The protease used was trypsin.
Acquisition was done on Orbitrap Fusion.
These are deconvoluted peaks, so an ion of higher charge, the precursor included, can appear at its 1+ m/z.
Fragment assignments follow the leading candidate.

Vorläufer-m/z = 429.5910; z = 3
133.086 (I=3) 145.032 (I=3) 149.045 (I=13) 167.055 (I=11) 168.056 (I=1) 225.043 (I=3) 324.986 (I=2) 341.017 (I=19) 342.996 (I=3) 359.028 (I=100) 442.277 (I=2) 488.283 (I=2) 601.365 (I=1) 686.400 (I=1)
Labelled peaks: b4 at 442.277; y4 at 488.283; y5 at 601.365; b6 at 686.400
Likeliest peptide: RIATPFIAELR
Reliability: probable
Modified residues: none
Theoretical neutral mass: 1285.7507 Da
Precursor mass error: +0.4 ppm
Backbone bonds with an ion: 3 of 10
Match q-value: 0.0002
Observed mass: 1285.751 Da
Order not fixed by the main ion series: R1-T4, P5-F6, A8-R11